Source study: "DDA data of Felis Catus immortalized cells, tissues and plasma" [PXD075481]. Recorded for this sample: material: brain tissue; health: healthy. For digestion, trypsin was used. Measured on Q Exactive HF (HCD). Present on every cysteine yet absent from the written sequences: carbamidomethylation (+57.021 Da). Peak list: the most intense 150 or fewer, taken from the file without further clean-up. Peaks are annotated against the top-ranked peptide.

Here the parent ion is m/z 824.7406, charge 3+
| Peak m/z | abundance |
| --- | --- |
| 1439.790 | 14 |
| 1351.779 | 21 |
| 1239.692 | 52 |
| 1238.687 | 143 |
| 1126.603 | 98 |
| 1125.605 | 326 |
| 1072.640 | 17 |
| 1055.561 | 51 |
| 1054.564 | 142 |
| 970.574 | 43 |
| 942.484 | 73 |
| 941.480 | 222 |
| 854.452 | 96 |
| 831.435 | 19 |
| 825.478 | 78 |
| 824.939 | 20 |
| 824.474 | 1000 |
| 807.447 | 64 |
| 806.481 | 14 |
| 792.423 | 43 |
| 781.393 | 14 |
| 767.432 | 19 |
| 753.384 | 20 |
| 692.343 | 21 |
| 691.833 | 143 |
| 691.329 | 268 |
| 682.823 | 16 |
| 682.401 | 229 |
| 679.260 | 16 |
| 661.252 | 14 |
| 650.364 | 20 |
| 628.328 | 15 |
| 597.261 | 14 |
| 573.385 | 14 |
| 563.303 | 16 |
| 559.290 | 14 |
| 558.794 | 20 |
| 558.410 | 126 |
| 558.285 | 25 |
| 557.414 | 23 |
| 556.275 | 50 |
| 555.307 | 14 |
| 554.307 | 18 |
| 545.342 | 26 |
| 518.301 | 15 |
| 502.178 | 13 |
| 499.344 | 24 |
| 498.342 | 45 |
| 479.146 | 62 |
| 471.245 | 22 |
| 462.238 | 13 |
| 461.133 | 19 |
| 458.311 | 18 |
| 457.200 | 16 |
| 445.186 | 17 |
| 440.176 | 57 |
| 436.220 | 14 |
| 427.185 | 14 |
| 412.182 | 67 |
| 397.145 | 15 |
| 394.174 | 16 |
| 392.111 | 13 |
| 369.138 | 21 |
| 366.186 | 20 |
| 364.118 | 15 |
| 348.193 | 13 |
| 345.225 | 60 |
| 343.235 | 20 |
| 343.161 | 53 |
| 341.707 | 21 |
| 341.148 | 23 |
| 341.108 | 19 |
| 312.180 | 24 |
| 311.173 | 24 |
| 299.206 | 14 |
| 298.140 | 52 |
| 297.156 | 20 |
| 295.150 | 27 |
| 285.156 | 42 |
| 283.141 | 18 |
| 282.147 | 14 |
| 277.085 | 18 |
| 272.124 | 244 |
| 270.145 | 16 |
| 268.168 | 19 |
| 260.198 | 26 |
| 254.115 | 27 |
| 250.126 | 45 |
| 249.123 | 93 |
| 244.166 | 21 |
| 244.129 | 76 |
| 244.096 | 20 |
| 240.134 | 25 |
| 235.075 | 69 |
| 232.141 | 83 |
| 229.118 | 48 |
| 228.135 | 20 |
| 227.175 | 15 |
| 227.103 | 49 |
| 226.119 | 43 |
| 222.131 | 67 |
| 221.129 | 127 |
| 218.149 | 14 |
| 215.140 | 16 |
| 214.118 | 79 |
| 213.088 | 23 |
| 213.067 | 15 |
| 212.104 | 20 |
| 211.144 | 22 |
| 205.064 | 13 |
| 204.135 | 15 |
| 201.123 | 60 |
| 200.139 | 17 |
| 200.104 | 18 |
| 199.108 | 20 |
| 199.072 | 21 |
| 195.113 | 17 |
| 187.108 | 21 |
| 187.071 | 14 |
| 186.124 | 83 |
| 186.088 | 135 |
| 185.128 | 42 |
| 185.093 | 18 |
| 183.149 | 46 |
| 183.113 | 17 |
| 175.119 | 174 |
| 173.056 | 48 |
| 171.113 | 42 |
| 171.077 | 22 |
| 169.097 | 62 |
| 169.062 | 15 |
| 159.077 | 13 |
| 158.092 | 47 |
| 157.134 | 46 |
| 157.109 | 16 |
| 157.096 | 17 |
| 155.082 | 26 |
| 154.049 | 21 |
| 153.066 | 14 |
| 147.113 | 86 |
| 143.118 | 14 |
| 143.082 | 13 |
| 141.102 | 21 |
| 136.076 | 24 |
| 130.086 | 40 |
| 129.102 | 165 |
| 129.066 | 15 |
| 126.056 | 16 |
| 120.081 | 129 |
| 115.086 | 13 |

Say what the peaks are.
129.10	internal-GV-CO
143.12	internal-VA-CO
157.10	internal-GV
157.11	y1-H2O
157.13	internal-IA-CO
158.09	y1-NH3
169.10	internal-VS-H2O
171.11	internal-VA
173.06	b2
175.12	y1
183.11	internal-SL-H2O
185.13	internal-IA
186.09	internal-AN
186.12	internal-NV-CO
187.11	internal-VS
201.12	internal-SL
214.12	internal-NV
227.18	internal-LI
228.14	internal-GVA
232.14	y2
235.08	internal-SM(ox)
244.13	a3
254.12	b3-H2O
272.12	b3
277.09	internal-M(ox)E
285.16	internal-VAN
341.71	y6++
343.16	b4
345.23	y3
364.12	internal-SM(ox)E
392.11	internal-M(ox)ED
397.15	internal-SGDH
440.18	b5-NH3
457.20	b5
458.31	y4
462.24	y9-H2O++
471.25	y9++
479.15	internal-SM(ox)ED
545.34	y5
556.28	b6
563.30	y11++
682.40	y6
854.45	y8
941.48	y9
942.48	y9 13C
1054.56	y10
1055.56	y10 13C
1125.61	y11
1126.60	y11 13C
1238.69	y12
1239.69	y12 13C
1351.78	y13

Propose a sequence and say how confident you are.
DGVANVSM(ox)EDSLIALSGDHSIIGR 99%

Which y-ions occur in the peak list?
y1, y2, y3, y4, y5, y6, y8, y9, y10, y11, y12 and y13.

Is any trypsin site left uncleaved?
Count: 0.

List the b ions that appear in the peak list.
b2, b3, b4, b5 and b6.

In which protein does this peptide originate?
Superoxide dismutase [Cu-Zn] (A0ABI7XFG6), residues 159 to 182; the same sequence is also encoded elsewhere (other genes: 4).